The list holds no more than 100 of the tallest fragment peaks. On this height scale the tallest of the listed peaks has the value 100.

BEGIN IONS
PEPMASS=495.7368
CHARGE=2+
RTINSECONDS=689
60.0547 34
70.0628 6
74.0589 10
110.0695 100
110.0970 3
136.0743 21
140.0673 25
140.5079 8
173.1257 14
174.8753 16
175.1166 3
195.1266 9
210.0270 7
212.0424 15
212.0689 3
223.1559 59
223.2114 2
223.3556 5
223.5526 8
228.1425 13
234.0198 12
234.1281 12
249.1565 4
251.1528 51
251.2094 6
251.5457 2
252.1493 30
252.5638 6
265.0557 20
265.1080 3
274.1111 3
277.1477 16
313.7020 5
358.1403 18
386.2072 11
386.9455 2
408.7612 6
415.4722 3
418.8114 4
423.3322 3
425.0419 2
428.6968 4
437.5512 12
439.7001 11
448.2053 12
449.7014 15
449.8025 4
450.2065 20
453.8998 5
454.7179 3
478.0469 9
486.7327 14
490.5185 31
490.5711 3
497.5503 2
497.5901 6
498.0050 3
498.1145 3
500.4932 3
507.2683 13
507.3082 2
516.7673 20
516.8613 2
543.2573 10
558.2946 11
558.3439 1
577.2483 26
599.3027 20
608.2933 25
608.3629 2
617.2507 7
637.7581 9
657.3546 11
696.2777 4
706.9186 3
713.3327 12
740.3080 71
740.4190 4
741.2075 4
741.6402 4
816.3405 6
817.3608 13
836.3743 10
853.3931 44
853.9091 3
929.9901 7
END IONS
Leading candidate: HLYETGDR (0.99)
Mods: none; Chemical formula: C42H63N13O15; Theoretical neutral mass: 989.4567 Da; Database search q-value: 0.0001; From protein: Malate dehydrogenase (mdhA, I3R8Y0); Protein positions: 129-136; Organism: Haloferax mediterranei; Neutral mass: 989.459 Da; Order not fixed by the main ion series: T5-D7
Interpreted peaks:
imm(H): 110.0695
y6: 740.3080
a2: 223.1559
y7: 853.3931
y5: 577.2483
imm(Y): 136.0743
y4: 448.2053
a3: 386.2072
imm(T): 74.0589
b4: 543.2573
y7-NH3: 836.3743
b7: 816.3405
y1: 175.1166

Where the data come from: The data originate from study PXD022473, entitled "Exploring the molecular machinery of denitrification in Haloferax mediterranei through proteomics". Sample species: Haloferax mediterranei ATCC 33500. The sample: strain: R-4 (ATCC 33500); material: membrane fraction (detergent micelles); genotype: wild type; treatment: anaerobic with 50 mM nitrate (denitrifying); time: 6 days anaerobic incubation; medium: 20% salt water with 0.5% yeast extract; extract: Triton X-100 solubilised membrane proteins; method: reversed-phase peptide LC, positive ESI QTOF, Auto MS/MS. Digestion protease: trypsin. Which fragmentation method? CID.